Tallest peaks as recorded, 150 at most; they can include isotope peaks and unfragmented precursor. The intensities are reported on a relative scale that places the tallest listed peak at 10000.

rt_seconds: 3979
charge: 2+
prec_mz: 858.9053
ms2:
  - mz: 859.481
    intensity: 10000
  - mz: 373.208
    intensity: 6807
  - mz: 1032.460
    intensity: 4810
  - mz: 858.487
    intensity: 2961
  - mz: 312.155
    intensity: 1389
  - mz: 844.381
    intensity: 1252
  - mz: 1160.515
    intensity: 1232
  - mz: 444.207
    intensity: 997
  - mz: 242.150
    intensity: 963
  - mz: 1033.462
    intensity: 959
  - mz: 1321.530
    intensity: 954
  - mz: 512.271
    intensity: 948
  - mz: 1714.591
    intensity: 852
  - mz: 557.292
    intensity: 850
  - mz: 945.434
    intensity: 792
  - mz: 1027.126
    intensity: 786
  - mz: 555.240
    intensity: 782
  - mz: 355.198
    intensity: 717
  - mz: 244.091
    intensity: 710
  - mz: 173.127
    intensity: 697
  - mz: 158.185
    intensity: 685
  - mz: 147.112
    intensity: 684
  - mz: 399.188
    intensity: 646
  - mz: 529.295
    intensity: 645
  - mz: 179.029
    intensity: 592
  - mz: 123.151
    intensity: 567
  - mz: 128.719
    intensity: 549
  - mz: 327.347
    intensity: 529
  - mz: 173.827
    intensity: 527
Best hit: LSENLQSTNNNEPEK
Conf.: high, 99%
Not ruled out: n/a
Elemental formula: C69H113N21O30; Neutral mass: 1715.796 Da; Stretches of unproven order: L1-N4, N9-E12, P13-E14
Interpreted peaks: 147.112 = y1+, 173.127 = a2+, 242.150 = internal-LQ, 244.091 = internal-EN, 312.155 = b3-H2O+, 355.198 = y3-H2O+, 373.208 = y3+, 444.207 = b4+, 529.295 = a5+, 557.292 = b5+, 844.381 = y7+, 945.434 = y8+, 1032.460 = y9+, 1033.462 = y9+ isotope, 1160.515 = y10+

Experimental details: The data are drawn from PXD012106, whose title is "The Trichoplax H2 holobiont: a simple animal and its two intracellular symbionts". Taxonomy: Trichoplax sp. H2. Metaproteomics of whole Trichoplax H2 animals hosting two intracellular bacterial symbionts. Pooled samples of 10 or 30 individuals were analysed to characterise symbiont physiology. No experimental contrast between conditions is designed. The sample: material: whole animals. The proteins were cleaved with trypsin. Instrument and fragmentation method: Q Exactive, HCD.